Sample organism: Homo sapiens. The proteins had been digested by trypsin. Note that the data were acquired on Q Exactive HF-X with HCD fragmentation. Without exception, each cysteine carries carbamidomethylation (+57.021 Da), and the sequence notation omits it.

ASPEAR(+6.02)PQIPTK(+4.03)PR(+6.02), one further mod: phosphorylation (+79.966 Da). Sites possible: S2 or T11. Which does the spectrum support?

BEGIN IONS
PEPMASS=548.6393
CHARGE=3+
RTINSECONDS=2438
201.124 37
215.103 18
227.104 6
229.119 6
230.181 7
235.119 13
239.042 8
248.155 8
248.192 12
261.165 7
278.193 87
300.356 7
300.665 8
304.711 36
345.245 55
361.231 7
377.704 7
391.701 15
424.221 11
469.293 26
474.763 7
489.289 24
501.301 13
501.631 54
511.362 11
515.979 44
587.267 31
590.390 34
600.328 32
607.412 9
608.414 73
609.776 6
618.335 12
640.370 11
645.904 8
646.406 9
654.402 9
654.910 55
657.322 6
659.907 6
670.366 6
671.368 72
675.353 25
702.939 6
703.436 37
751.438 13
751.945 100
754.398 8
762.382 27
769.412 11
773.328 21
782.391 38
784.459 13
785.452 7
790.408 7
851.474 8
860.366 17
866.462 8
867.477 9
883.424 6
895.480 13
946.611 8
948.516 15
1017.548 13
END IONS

The site is S2: AS(+79.97)PEAR(+6.02)PQIPTK(+4.03)PR(+6.02). There is a fit between y5 at 608.414, y11^2+ at 654.910 and y12^2+ at 703.436 and S2, and none between y5 at 608.414, y11^2+ at 654.910 and y12^2+ at 703.436 and T11.

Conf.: high
Peak labels:
278.193,y2
608.414,y5
654.910,y11^2+
515.979,p-H3PO4^3+
703.436,y12^2+
304.711,y5^2+
590.390,y10^2+
469.293,y12^3+
675.353,b12-NH3^2+
511.362,y4
646.406,y11-H2O^2+ M+1
645.904,y11-H2O^2+
300.665,b6-H3PO4^2+
946.611,y8
239.042,b2
261.165,y2-NH3